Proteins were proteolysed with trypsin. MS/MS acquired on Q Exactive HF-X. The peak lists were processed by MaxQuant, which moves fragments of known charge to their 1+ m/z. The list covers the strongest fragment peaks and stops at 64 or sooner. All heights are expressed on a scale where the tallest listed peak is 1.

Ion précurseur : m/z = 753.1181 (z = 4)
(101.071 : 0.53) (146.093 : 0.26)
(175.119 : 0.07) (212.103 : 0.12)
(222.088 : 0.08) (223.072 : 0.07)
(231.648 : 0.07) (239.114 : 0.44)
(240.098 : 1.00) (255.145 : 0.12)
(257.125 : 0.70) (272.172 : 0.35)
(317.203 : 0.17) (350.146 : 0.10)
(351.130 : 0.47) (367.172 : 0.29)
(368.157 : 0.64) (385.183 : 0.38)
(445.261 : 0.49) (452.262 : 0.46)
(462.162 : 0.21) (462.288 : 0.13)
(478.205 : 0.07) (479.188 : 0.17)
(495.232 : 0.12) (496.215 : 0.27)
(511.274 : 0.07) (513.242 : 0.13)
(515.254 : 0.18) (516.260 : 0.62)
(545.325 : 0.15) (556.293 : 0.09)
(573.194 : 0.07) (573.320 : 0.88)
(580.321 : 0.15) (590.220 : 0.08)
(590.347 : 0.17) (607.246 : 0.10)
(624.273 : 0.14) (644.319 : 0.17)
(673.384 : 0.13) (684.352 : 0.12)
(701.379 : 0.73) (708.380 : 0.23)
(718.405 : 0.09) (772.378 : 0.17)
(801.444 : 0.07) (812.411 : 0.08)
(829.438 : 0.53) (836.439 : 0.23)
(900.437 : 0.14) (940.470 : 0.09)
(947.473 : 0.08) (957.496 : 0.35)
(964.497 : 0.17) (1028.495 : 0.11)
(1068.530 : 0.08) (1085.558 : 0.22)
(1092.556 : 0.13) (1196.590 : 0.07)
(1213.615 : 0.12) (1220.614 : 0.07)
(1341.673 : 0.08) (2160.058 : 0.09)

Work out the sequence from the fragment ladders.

Neutral precursor mass: 3008.443 Da, from m/z 753.1181 at charge 4+.

For the y series, read from the C-terminus and start from water plus a proton (19.018):
y1 175.119: +156.101 = R
y2 272.172: +97.053 = P
y4 516.260: +244.088 = a gap that fits D + E, or M(+15.99) + P (order open)
y5 644.319: +128.059 = Q
y6 772.378: +128.059 = Q
y7 900.437: +128.059 = Q
y8 1028.495: +128.058 = Q
Delta (MH+ - last y): 1980.96 = a gap (residues unknown)

Starting from a proton (1.007), the b series reads from the N-terminus:
b1 317.203: +316.196 = S with the terminal +229.16
b2 445.261: +128.058 = Q
b3 573.320: +128.059 = Q
b4 701.379: +128.059 = Q
b5 829.438: +128.059 = Q
b6 957.496: +128.058 = Q
b7 1085.558: +128.062 = Q
b8 1213.615: +128.057 = Q
b9 1341.673: +128.058 = Q

Across the two ladders, b 1341.673 to the complement of y 1028.495: 640.29 = a gap (residues unknown)

Partial sequence: [TMT6plex]-SQQQQQQQQ<640.29>QQQQ<244.088>PR.

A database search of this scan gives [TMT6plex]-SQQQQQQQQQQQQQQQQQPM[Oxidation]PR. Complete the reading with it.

640.29: QQQQQ, 640.293 by calculation
244.088: PM[Oxidation], 244.088 by calculation
The peptide's calculated mass is 3008.443 Da.

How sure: 99%
Annotation:
mz,ion
101.07,immonium Q
175.12,y1
255.15,y2-NH3
257.13,internal-QQ
272.17,y2
317.20,b1
385.18,internal-QQQ
445.26,b2
452.26,y4-CH4SO
513.24,internal-QQQQ
516.26,y4
545.33,a3
556.29,b3-NH3
573.32,b3
580.32,y5-CH4SO
644.32,y5
673.38,a4
684.35,b4-NH3
701.38,b4
708.38,y6-CH4SO
772.38,y6
801.44,a5
812.41,b5-NH3
829.44,b5
836.44,y7-CH4SO
900.44,y7
940.47,b6-NH3
957.50,b6
964.50,y8-CH4SO
1028.50,y8
1068.53,b7-NH3
1085.56,b7
1092.56,y9-CH4SO
1196.59,b8-NH3
1213.62,b8
1220.61,y10-CH4SO
1341.67,b9